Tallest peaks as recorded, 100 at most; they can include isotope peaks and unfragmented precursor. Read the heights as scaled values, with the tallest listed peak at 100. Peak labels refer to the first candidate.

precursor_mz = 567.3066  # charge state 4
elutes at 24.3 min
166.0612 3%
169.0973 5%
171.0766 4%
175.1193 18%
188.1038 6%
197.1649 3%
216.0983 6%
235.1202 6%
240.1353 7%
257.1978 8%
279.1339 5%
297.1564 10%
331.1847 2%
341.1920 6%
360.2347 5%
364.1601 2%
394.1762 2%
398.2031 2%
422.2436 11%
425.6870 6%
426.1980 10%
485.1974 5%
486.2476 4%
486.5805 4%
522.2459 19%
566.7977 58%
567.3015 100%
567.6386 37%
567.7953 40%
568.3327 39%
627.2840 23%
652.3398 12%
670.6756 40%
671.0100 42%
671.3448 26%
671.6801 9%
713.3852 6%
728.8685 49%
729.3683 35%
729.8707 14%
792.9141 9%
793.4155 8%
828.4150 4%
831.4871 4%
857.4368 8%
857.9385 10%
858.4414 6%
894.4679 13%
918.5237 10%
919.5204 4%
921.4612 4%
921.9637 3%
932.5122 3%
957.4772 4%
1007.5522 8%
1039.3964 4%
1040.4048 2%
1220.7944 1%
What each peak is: y1 +R (175.12), y8 2+ (422.24), y13 2+ (728.87), y13 3+ (486.25), y14 2+ +K (792.91), y15 2+ +E (857.44), y16 2+ +Q (921.46), y18 3+ +PA (670.68), b2 +KK (257.20), internal PA (169.10), internal SQ-CO (188.10), internal SQ (216.10), internal PAQ (297.16), internal PAQE (426.20), y13 3+ iso1 (486.58), y18 3+ iso1 (671.01), y18 3+ iso2 (671.34), y18 3+ iso3 (671.68), y13 2+ iso1 (729.37), y13 2+ iso2 (729.87), y14 2+ iso1 (793.42), y15 2+ iso1 (857.94), y15 2+ iso2 (858.44), y16 2+ iso1 (921.96)
Candidates:
1. KKPAQEKPSQWDTSRGPVAR: high
Molecular formula: C98H160N32O30
Error: -0.2 ppm
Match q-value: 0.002
From protein: Predicted gene 4779 (Gm4779, A0A1B0GR91)
Location: 356-375
Taxon: Mus musculus

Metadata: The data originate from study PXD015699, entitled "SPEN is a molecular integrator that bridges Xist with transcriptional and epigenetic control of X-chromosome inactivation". Organism: Mus musculus. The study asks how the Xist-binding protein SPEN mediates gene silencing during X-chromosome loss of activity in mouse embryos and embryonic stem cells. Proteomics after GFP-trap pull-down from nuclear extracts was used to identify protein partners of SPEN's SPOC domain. The sample: material: nuclear extract; extract: GFP-trap immunoprecipitate. Protease used: trypsin. The fragmentation method was HCD, and the measurements were made on Q Exactive HF-X.